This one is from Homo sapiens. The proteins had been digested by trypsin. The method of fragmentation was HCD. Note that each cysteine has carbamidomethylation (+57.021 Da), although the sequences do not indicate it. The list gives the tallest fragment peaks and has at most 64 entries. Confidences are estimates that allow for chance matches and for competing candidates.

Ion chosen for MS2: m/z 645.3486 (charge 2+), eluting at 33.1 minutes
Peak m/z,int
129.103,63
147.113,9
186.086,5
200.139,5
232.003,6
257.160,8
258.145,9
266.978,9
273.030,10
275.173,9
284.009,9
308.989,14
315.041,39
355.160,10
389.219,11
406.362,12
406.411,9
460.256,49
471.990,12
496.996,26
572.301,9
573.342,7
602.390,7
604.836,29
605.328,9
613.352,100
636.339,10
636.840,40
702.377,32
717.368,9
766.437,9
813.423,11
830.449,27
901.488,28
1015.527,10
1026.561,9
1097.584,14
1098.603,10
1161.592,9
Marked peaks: y1 (147.11); y2 (275.17); y3 (389.22); y5 (573.34); y6 (702.38); y10 (1161.59); b2 (200.14); b4 (460.26); b6 (717.37); b7 (830.45); b8 (901.49); b9 (1015.53); b10++ (572.30); y1-H2O (129.10); y2-H2O (257.16); y2-NH3 (258.15); y9-CH4SO (1026.56); b7-NH3 (813.42); parent-CH4SO++ (613.35); parent-H2O++ (636.34); parent-NH3++ (636.84); internal-AN (186.09)
Match: KAM(+15.99)LQEIANQK (almost certain, 99%)
Formula: C54H96N16O18S
Monoisotopic mass: 1288.6809 Da
Precursor mass error: +1.3 ppm
Intensity explained: 66%
Protein: Histone deacetylase complex subunit SAP130 (SAP130, Q9H0E3)
Location: 927-937
Taxon: Homo sapiens
Neutral mass: 1288.683 Da
Stretches of unproven order: M3-L4